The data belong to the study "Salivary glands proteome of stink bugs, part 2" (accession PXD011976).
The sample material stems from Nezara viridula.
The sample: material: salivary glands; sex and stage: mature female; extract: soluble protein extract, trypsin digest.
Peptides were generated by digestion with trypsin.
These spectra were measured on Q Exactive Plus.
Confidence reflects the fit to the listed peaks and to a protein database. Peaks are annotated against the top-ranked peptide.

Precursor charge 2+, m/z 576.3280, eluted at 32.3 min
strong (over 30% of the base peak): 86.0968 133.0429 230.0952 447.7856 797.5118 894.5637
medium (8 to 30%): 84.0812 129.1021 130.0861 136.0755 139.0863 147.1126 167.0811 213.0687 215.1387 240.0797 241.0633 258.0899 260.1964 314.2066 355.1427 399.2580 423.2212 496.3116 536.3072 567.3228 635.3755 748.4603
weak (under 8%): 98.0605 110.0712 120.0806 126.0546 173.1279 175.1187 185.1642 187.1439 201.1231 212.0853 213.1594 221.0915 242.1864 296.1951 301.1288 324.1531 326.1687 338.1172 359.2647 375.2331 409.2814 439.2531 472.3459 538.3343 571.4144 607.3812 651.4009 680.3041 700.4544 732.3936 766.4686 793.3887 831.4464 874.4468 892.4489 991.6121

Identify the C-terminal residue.
Lysine [K].

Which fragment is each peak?
imm. K-NH3 84.0812, imm. L/I 86.0968, y1-H2O+ 129.1021, y1-NH3+ 130.0861, a1+ 133.0429, y1+ 147.1126, int(VL-CO) 185.1642, int(VL) 213.1594, a2+ 230.0952, b2-H2O+ 240.0797, y2-H2O+ 242.1864, b2+ 258.0899, y2+ 260.1964, int(PPE) 324.1531, int(PEV) 326.1687, b3+ 355.1427, y3+ 359.2647, y7++ 399.2580, int(PPEV) 423.2212, int(PEVL) 439.2531, y8++ 447.7856, y4+ 472.3459, y9++ 496.3116, int(PPEVL) 536.3072, precursor-H2O++ 567.3228, y5+ 571.4144, int(PPEVLV) 635.3755, int(PEVLVI) 651.4009, b6+ 680.3041, y6+ 700.4544, b7+ 793.3887, y7+ 797.5118, b8-H2O+ 874.4468, b8+ 892.4489, y8+ 894.5637, y9+ 991.6121

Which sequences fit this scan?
{"C(cam)PPPEVLVIK": "99%"}